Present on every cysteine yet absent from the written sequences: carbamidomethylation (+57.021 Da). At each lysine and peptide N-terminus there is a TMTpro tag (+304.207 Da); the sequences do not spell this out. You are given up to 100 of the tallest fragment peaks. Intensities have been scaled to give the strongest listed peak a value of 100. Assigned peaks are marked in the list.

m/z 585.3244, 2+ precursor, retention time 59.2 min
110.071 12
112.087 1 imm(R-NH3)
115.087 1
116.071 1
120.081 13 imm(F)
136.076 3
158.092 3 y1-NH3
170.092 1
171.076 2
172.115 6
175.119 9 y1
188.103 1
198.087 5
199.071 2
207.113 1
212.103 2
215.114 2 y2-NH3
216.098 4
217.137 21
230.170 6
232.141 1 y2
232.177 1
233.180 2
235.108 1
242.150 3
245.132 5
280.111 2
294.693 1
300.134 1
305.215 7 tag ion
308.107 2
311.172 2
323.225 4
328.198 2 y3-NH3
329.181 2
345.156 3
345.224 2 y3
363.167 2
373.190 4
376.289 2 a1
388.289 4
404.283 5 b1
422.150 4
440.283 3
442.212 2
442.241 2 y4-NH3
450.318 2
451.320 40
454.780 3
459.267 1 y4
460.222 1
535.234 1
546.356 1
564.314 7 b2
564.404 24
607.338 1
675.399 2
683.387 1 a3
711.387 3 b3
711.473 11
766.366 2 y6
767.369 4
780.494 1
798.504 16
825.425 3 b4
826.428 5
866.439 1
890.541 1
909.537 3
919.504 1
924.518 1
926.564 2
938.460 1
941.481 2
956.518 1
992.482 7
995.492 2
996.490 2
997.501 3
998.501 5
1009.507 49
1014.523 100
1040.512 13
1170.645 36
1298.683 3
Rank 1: VCFNLGR (90%)
PTMs: only the fixed ones | Calculated monoisotopic mass: 1168.6348 Da | Explained intensity: 13% | Observed mass: 1168.634 Da

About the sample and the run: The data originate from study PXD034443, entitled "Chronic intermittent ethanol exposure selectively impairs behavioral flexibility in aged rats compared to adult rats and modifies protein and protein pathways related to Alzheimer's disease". The sample under study is from Rattus norvegicus. Conditions of this sample: material: hippocampus; time: young adult (8 weeks old at start); tmt mix: ethanol gavage and water gavage rats; fraction: 13. Enzymatic digestion was performed using trypsin. Instrument used: Q Exactive HF.